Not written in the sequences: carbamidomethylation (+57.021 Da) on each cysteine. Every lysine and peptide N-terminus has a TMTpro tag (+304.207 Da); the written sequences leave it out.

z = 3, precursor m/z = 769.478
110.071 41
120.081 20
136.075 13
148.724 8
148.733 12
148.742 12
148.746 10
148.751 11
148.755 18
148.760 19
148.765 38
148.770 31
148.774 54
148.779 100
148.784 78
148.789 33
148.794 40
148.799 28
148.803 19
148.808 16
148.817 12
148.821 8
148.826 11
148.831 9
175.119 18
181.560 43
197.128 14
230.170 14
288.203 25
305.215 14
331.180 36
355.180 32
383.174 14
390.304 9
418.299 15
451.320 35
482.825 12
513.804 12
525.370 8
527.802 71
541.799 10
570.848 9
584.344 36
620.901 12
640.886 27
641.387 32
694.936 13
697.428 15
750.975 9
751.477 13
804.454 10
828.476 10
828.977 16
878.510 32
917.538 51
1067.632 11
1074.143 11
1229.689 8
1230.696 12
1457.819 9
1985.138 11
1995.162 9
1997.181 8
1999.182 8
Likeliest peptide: LKNLYFLYLIELR (confidence 0.90)
Mods: only the fixed ones
Theoretical neutral mass: 2305.4059 Da
Share of listed intensity explained: 12%
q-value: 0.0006
Order taken from the database: K2-N3, F6-L7, Y8-E11
What each peak is:
m/z 288.203: y2
m/z 120.081: immonium F
m/z 175.119: y1
m/z 418.299: b1
m/z 305.215: cleaved tag
m/z 136.075: immonium Y
m/z 751.477: b7^2 13C
m/z 482.825: b3^2
m/z 620.901: b5^2
m/z 750.975: b7^2
m/z 390.304: a1
m/z 1229.689: y9

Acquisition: This one is from Homo sapiens. Sample conditions: strain: HEK293T; material: cell lysate; extract: DBIA-labelled cysteine peptides, streptavidin enrichment. Digest: trypsin. Precursors were fragmented using HCD; instrument: Orbitrap Eclipse.